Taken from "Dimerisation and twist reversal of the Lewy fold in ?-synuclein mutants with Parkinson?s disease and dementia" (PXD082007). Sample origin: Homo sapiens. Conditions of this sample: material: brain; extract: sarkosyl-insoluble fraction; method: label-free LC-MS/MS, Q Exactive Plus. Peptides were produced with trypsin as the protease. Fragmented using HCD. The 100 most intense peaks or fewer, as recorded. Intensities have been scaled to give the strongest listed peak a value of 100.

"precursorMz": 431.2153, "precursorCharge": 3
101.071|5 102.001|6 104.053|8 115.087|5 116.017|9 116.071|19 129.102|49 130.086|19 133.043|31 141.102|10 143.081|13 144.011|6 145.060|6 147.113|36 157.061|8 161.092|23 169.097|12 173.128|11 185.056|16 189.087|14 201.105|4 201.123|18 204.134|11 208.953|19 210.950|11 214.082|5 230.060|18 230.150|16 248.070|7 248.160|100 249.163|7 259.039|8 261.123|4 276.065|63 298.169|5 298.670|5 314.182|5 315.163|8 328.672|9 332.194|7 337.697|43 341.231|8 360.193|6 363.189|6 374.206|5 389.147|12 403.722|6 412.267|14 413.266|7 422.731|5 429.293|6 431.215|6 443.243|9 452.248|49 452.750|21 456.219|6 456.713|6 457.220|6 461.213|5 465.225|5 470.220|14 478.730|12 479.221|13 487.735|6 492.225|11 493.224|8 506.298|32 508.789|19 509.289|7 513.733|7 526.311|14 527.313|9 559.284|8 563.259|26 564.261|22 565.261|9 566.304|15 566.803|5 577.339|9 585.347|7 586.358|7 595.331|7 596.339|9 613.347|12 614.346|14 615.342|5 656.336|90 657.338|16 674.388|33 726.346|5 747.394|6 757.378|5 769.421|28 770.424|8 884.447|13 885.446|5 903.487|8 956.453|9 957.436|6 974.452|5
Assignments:
147.113,y1 +K
248.160,y2 +T
363.189,y3 +D
403.722,y7++
903.487,y8 +P
452.248,y8++
508.789,y9++ +L
566.304,y10++ +D
276.065,b2 +C[Carbamidomethyl]D
389.147,b3 +L
465.225,b8++
129.102,y1-H2O
130.086,y1-NH3
230.150,y2-H2O
116.071,y2-NH3++
443.243,y8-H2O++
456.219,b8-H2O++
456.713,b8-NH3++
513.733,b9-H2O++
133.043,a1
248.070,a2
431.215,p+++
656.336,internal PSRTVD
249.163,y2 isotope
452.750,y8++ isotope
509.289,y9++ isotope
566.803,y10++ isotope
657.338,internal PSRTVD isotope
Likeliest peptide: C[Carbamidomethyl]DLPSRTVDTK (near certain)
Modified residues: carbamidomethylation on C1
Theoretical neutral mass: 1290.6238 Da
Precursor error: +0.2 ppm
Matched intensity: 45%
Bond coverage: 7 of 10
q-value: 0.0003
From protein: GTPase KRas (KRAS, P01116)
Position in protein: 118-128
Protein's organism: Homo sapiens
Measured neutral mass: 1290.624 Da